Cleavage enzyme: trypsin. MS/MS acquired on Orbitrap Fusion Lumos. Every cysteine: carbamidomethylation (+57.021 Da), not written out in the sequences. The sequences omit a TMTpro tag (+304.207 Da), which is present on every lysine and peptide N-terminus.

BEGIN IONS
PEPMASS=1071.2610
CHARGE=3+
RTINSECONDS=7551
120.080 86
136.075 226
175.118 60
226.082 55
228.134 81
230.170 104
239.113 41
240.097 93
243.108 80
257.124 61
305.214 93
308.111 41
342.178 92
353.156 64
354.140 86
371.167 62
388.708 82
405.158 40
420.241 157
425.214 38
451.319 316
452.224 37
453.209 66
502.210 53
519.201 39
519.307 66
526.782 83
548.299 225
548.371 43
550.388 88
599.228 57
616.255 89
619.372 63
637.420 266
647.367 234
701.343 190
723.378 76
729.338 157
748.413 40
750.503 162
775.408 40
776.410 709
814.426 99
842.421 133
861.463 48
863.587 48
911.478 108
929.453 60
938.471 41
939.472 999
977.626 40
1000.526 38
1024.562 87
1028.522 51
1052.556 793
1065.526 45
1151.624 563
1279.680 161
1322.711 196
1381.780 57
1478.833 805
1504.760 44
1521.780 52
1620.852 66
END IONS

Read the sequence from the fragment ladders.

A neutral mass of 3210.761 Da follows from the precursor at m/z 1071.2610 with charge 3+.

The y series is read from the C-terminus and starts from water plus a proton (19.018):
y1 451.319: +432.301 = K(+304.21)
y2 550.388: +99.069 = V
y3 637.420: +87.032 = S
y4 750.503: +113.083 = L/I
y5 863.587: +113.084 = L/I
y6 977.626: +114.039 = N
y ion 1381.780: +404.154 = an open gap
y ion 1478.833: +97.053 = P
Remaining mass between the last y ion and MH+: 1732.94 = an open gap

Start at 1.007 (a proton) and follow the b series from the N-terminus:
b1 420.241: +419.234 = D with the terminal +304.21
b2 548.299: +128.058 = Q
b3 647.367: +99.068 = V
b4 776.410: +129.043 = E
b5 939.472: +163.062 = Y
b6 1052.556: +113.084 = L/I
b7 1151.624: +99.068 = V
b8 1279.680: +128.056 = Q
b10 1521.780: +242.100 = maybe N + Q; order not shown
b11 1620.852: +99.072 = V

Joining the ladders at b 1620.852 and y 1478.833: 113.09 = L/I

Together the steps give DQVEYLVQ<gap 242.100>VLP<gap 404.154>NLLSVK, with each open stretch written as its mass. Any L could be I.

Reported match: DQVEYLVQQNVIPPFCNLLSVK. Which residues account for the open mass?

242.100: QN, 242.102 by calculation
404.154: PFC[Carbamidomethyl], 404.152 by calculation
The peptide's calculated mass is 3210.761 Da.

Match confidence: 99%
Fragment ions: 120.080 (immonium F) | 136.075 (immonium Y) | 228.134 (internal QV) | 243.108 (internal QN) | 257.124 (internal QQ) | 305.214 (whole tag) | 342.178 (internal QNV) | 371.167 (internal QQN) | 405.158 (internal PFC) | 420.241 (b1) | 451.319 (y1) | 502.210 (internal PPFC) | 519.201 (internal PFCN) | 548.299 (b2) | 550.388 (y2) | 616.255 (internal PPFCN) | 619.372 (a3) | 637.420 (y3) | 647.367 (b3) | 729.338 (internal PPFCNL) | 748.413 (a4) | 750.503 (y4) | 776.410 (b4) | 863.587 (y5) | 911.478 (a5) | 939.472 (b5) | 977.626 (y6) | 1024.562 (a6) | 1052.556 (b6) | 1151.624 (b7) | 1279.680 (b8) | 1381.780 (y9) | 1478.833 (y10) | 1504.760 (b10-NH3) | 1521.780 (b10) | 1620.852 (b11)